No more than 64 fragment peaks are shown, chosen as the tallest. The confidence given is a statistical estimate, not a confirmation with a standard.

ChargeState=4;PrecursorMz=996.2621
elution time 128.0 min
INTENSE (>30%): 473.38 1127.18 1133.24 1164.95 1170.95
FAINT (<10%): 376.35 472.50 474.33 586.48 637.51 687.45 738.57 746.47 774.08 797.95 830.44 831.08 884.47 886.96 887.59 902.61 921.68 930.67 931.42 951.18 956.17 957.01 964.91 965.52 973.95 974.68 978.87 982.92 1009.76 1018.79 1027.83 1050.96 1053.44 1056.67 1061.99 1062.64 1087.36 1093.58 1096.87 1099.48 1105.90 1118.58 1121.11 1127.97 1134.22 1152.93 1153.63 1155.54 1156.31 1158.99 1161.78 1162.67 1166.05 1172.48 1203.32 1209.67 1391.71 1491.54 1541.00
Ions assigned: 376.35 is y1, 473.38 is y2, 474.33 is y2 iso1, 586.48 is y3, 687.45 is y4, 738.57 is b12 2+, 774.08 is b13 2+, 886.96 is b15 2+, 902.61 is y6, 930.67 is b16 2+, 973.95 is b17 2+, 1018.79 is y17 2+, 1093.58 is b30-H2O 3+ or b30-NH3 3+, 1099.48 is b30 3+, 1105.90 is y19 2+, 1127.18 is b31-H2O 3+, 1133.24 is b31 3+, 1170.95 is b32 3+, 1491.54 is b27 2+, 1541.00 is b28 2+
Best candidate: [TMT6plex]-DHSSSIGC[Carbamidomethyl]LSSDAIISSPENTHAANSIVSQTIPK[TMT6plex]
ID confidence: very strong
Modifications: a TMT 6/10/11-plex tag on the N-terminus, carbamidomethylation on C8 and a TMT 6/10/11-plex tag on K34
Molecular formula: C162[13C]8H279N45[15N]2O60S
Theoretical neutral mass: 3981.0155 Da
Precursor error: +0.9 ppm
Backbone bonds with an ion: 11 of 33
Protein: Coiled-coil domain-containing protein 91 (CCDC91, Q7Z6B0)
Residues: 54-87
Species: Homo sapiens

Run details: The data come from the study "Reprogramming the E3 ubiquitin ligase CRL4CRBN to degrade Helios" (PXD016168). The sample under study is from Homo sapiens. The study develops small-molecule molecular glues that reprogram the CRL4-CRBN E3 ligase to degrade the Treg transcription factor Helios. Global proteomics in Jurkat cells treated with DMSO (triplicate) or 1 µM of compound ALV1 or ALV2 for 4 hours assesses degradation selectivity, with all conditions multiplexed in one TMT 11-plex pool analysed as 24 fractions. Experimental condition: run type: fraction series; strain: Jurkat; material: cells; health: T-cell acute lymphoblastic leukemia cell line; time: 4 hours; tmt channels: vehicle (DMSO) x3, ALV1 1 µM, ALV2 1 µM; fraction: 10. The digestion used trypsin. Instrument: Orbitrap Fusion Lumos (fragmentation by CID). Fragment tolerance: 0.5 m/z.